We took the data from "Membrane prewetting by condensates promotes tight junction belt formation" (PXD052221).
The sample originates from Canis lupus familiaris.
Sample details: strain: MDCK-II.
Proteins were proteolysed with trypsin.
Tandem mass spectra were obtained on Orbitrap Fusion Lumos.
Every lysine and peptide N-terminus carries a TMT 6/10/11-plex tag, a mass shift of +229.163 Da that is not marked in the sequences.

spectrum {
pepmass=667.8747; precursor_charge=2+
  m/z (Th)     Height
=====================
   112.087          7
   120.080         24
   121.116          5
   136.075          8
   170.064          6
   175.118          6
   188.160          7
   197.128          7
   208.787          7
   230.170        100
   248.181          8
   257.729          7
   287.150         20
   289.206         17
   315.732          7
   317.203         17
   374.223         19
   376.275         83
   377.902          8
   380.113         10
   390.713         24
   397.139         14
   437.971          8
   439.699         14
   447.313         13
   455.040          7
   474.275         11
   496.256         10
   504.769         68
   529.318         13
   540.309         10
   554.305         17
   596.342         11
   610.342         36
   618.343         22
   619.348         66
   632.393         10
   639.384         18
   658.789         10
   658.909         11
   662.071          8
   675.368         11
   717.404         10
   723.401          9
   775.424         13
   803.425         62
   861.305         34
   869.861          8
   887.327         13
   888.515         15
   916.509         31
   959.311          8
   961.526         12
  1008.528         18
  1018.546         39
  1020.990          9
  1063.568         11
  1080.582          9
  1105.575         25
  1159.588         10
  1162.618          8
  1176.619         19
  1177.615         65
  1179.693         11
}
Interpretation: SGPFGQIFRP, 0.50; else SGPFGQLFRP, 0.50
Measured neutral mass: 1333.735 Da
Assignments under the best match: y6 (717.404), y8 (961.526), y9 (1018.546), b1 (317.203), b2 (374.223), b4 (618.343), b5 (675.368), b6 (803.425), b7 (916.509), b8 (1063.568), b9++ (610.342), a1 (289.206), a7 (888.515), R-NH3 immonium (112.087), F immonium (120.080), intact tag (230.170)